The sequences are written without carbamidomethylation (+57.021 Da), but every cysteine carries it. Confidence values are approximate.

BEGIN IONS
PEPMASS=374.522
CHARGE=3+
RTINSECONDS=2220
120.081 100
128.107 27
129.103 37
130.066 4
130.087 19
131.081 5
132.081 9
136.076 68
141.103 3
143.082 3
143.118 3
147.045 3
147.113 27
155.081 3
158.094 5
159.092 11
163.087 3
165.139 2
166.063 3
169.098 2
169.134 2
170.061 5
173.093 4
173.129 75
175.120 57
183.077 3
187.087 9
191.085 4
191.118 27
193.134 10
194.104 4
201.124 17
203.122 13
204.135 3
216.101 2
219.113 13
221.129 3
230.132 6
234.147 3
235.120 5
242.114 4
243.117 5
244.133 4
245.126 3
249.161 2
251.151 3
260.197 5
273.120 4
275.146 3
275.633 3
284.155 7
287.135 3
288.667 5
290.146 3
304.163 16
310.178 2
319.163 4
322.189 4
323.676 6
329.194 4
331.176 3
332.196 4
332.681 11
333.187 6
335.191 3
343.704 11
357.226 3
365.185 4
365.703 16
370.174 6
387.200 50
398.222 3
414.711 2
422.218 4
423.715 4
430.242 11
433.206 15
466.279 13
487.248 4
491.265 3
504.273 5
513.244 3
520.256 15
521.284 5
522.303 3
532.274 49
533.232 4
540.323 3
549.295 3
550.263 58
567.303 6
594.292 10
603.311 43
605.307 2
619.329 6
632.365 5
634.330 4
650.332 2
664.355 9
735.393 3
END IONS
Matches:
* AWEAPHTGPR (confidence 99%)
Monoisotopic mass: 1120.5414 Da | Explained intensity: 13% | Cleavages seen: 6 of 9 | Precursor neutral mass: 1120.544 Da | Order not fixed by the main ion series: A1-E3, G8-P9
Ion assignments: 158.094 y1-NH3 | 159.092 imm. W | 175.120 y1 | 230.132 a2 | 275.146 y5-H2O^2+ | 284.155 y5^2+ | 323.676 y6-H2O^2+ | 329.194 y3 | 332.681 y6^2+ | 423.715 y8-H2O^2+ | 430.242 y4 | 549.295 y5-H2O | 567.303 y5 | 664.355 y6 | 735.393 y7

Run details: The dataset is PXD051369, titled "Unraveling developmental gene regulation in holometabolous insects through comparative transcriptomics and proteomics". The sample originates from Bombyx mori. Developmental time course of the silkworm Bombyx mori covering egg, larval, pupal and adult stages, profiled by paired proteomics and 3' RNA-seq from the same whole-animal samples. Five pooled replicates per timepoint were measured by label-free single-shot proteomics to characterise stage-specific protein dynamics and compare them with transcripts and with Drosophila melanogaster. The sample: material: whole animal; time: pupa, day 3 post-pupation; stage: pupa. The proteins had been digested by trypsin. How were the spectra acquired? On Orbitrap Exploris 480, using HCD.